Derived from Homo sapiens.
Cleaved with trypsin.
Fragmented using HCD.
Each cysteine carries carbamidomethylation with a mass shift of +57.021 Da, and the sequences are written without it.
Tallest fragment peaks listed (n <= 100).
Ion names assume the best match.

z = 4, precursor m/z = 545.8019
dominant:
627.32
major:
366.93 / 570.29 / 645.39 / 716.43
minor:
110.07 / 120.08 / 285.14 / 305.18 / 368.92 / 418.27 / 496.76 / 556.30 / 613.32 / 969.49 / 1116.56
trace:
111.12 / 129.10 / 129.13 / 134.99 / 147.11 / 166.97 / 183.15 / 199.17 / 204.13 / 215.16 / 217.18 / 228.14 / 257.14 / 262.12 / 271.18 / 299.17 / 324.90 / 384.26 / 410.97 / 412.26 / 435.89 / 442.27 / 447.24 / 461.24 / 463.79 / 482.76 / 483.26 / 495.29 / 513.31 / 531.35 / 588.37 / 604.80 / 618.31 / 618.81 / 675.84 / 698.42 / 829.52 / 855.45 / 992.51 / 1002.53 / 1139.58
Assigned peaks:
y1 +K: 147.11
y2 +G: 204.13
y3 +T: 305.18
y4 +L: 418.27
y5 +L: 531.35
y6 +G: 588.37
y7 +G: 645.39
y8 +A: 716.43
y9 +L: 829.52
y10^2+ +P: 463.79
b2 +HF: 285.14
b7^2+: 461.24
b8 +A: 992.51
b8^2+: 496.76
b9 +F: 1139.58
b9^2+: 570.29
b10^2+ +N: 627.32
b11^2+ +P: 675.84
y1-H2O: 129.10
y8-H2O: 698.42
b10-H2O^2+: 618.31
b10-NH3^2+: 618.81
a2: 257.14
GGL internal: 228.14
FN internal: 262.12
LAGG internal: 299.17
imm(H): 110.07
imm(F): 120.08
Putative IDs:
1. HFGLRFYAFNPLAGGLLTGK at M+1: high
Mods: none | Intensity explained: 75% | Cleavages seen: 14 of 19 | Taxon: Homo sapiens | Measured neutral mass: 2179.178 Da (M+1 peak) | Residues the ladder does not order: H1-F2, G3-Y7